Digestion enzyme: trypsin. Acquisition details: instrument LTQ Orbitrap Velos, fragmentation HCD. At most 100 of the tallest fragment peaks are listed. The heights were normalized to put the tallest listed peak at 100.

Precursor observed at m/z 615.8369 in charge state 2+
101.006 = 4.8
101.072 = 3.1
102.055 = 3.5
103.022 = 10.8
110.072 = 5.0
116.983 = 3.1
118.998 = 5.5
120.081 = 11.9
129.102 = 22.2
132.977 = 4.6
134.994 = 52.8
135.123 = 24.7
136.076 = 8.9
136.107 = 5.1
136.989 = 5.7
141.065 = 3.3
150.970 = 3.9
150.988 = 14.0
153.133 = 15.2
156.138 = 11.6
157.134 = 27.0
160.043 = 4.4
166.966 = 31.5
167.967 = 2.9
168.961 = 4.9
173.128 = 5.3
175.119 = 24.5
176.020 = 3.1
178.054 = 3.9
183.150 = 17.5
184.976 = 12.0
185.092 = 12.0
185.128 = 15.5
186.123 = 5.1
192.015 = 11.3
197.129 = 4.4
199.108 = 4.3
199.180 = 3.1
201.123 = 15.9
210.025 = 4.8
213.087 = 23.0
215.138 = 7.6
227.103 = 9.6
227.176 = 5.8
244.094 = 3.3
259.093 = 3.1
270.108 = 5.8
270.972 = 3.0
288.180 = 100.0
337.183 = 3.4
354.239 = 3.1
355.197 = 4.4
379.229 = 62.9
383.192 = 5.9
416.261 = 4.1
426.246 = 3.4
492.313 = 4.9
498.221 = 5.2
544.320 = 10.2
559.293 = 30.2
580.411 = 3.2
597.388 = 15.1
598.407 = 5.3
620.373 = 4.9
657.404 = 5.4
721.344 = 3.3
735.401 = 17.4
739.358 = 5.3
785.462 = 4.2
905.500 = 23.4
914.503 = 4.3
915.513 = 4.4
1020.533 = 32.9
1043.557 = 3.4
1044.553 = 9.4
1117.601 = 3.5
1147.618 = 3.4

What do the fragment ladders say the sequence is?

The precursor at m/z 615.8369 with charge 2+ has a neutral mass of 1229.659 Da.

y ladder from the C-terminus, baseline water + proton = 19.018:
y1 153.133: +134.115 = K(+6.02)
y3 379.229: +226.096 = tentatively E + P, order unknown
y4 492.313: +113.084 = L/I
y5 620.373: +128.060 = Q
y6 735.401: +115.028 = D
y8 905.500: +170.099 = tentatively A + V, or G + L/I, order unknown
y9 1020.533: +115.033 = D
y10 1117.601: +97.068 = P
Subtract the last y ion from the whole peptide (MH+): 113.07 = L/I

Reading from the N-terminal end, the b series starts at a proton (1.007):
b? 383.192: +382.185 = an unresolved gap
b? 739.358: +356.166 = an unresolved gap

Between the cleavages of b 383.192 and y 905.500, by the precursor mass: 57.02 = G
Between the cleavages of b 383.192 and y 735.401, by the precursor mass: 113.08 = L/I

What the steps support is LPDGLDQL<gap 226.096>K[+6.0201]; they leave the rest open. Leu and Ile weigh the same, so both are written L.

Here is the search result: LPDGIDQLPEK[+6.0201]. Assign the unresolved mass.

PE accounts for the 226.096 gap (calc. 226.095).
The whole peptide comes to 1229.660 Da, against 1229.659 measured.

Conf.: secure
Assigned peaks: 101.07: immonium Q, 102.06: immonium E, 135.12: y1-H2O, 136.11: y1-NH3, 153.13: y1, 183.15: a2, 270.11: internal PDG, 355.20: a4, 379.23: y3, 383.19: b4, 492.31: y4, 498.22: internal PDGID, 559.29: y10++, 620.37: y5, 721.34: b7-H2O, 735.40: y6, 739.36: b7, 905.50: y8, 1020.53: y9, 1117.60: y10